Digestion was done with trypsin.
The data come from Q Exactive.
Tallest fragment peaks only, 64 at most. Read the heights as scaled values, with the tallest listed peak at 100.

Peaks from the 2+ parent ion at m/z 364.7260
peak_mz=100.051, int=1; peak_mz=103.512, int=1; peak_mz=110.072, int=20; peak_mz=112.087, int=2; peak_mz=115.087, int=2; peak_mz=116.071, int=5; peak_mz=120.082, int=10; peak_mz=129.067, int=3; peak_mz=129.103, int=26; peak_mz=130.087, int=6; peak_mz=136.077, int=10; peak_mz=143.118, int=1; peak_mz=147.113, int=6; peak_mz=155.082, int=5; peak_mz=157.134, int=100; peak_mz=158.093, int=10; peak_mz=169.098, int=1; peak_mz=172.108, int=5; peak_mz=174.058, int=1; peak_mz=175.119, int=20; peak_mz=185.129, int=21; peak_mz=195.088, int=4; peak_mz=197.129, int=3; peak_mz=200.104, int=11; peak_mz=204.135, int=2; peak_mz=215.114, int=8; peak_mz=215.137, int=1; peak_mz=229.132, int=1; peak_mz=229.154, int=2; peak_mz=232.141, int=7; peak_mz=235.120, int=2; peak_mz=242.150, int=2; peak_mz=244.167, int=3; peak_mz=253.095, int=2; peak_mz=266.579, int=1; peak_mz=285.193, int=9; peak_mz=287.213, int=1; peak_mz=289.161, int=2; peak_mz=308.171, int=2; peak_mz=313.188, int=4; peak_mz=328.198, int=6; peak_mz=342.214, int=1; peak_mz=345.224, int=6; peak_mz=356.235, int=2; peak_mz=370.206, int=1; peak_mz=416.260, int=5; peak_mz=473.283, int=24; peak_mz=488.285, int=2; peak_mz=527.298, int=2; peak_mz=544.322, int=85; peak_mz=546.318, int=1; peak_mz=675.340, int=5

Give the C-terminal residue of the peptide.
The residue is arginine (R).

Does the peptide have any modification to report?
No modifications to list.

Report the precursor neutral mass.
M = (m/z − 1.00728) × 2 = 727.437 Da.

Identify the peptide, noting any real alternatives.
{"AIAGAIGR": 0.99}

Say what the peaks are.
m/z 112.09: immonium R-NH3
m/z 129.07: int(AG)
m/z 157.13: a2
m/z 158.09: y1-NH3
m/z 175.12: y1
m/z 185.13: b2
m/z 200.10: int(AGA)
m/z 215.11: y2-NH3
m/z 232.14: y2
m/z 242.15: int(IAG)
m/z 285.19: a4
m/z 313.19: b4
m/z 328.20: y3-NH3
m/z 345.22: y3
m/z 416.26: y4
m/z 473.28: y5
m/z 527.30: y6-NH3
m/z 544.32: y6